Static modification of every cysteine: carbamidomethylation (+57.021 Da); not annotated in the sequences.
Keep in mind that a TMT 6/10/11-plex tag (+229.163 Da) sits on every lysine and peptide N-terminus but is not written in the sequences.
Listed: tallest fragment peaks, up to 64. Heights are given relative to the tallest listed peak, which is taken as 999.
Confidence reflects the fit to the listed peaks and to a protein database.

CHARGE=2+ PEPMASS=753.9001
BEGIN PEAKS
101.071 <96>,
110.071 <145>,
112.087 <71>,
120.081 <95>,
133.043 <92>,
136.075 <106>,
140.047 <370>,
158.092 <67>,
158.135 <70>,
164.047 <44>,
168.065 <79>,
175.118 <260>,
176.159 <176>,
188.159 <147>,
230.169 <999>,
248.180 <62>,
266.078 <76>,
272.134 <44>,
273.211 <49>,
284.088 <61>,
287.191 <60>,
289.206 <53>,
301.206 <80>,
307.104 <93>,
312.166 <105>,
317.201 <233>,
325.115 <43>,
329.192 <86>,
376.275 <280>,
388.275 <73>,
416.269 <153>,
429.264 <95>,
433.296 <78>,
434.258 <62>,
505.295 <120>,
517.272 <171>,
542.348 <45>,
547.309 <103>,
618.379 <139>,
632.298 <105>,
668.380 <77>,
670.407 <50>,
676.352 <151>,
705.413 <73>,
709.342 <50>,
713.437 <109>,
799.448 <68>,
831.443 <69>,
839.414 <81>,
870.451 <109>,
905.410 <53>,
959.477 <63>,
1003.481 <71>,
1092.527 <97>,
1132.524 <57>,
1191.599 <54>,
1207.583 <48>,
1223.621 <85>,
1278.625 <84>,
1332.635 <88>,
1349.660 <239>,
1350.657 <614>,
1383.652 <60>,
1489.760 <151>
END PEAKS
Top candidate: SVMEYYEK - 99%
Formula: C63[13C]8H109N11[15N]2O20S; Monoisotopic mass: 1505.7842 Da; Share of listed intensity explained: 30%; Bond coverage: 6 of 7; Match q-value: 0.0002; Source protein: UspA domain-containing protein (NEMVEDRAFT_v1g240837, A7RUT2); Organism: Nematostella vectensis; Stretches of unproven order: Y6-E7
Ion assignments: 376.275: y_1, 668.380: y_3, 831.443: y_4, 317.201: b_1, 416.269: b_2, 547.309: b_3, 676.352: b_4, 839.414: b_5, 289.206: a_1, 388.275: a_2, 136.075: imm Y, 230.169: whole tag

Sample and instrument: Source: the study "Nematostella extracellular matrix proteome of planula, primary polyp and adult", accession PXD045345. The sample analysed here came from Nematostella vectensis. Sample details: material: decellularized mesoglea (extracellular matrix). The proteins were cleaved with trypsin. Instrument for these spectra: Q Exactive.